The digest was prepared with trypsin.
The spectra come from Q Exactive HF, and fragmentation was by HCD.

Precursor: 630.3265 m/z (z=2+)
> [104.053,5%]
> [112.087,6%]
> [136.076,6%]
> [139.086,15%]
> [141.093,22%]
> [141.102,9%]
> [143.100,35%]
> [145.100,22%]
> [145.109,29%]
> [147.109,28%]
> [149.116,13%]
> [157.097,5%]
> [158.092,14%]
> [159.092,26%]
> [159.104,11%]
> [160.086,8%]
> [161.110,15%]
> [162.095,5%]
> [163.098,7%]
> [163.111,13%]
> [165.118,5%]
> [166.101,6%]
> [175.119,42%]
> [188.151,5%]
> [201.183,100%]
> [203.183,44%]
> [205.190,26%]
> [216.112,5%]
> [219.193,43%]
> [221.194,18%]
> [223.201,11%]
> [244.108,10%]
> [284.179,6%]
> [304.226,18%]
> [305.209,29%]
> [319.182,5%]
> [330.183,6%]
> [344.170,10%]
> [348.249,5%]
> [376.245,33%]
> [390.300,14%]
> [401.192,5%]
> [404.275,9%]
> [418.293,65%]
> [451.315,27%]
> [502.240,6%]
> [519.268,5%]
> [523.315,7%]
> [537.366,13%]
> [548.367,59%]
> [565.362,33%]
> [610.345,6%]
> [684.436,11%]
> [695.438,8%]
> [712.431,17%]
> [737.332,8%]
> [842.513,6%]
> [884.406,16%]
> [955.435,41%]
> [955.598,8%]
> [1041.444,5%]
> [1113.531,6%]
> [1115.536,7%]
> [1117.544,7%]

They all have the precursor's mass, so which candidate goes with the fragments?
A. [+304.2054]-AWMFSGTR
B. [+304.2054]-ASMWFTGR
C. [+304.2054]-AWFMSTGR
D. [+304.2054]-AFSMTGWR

Answer: D
Counting the matched b and y ions gives 3 for A, 3 for B, 3 for C and 7 for D.

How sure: 98%
Ions assigned: immonium M = 104.053, immonium R-NH3 = 112.087, y1-NH3 = 158.092, immonium W = 159.092, y1 = 175.119, intact tag = 305.209, y2-NH3 = 344.170, a1 = 348.249, b1 = 376.245, y3-NH3 = 401.192, y4-NH3 = 502.240, y4 = 519.268, b2 = 523.315, b3 = 610.345, y6 = 737.332, y7 = 884.406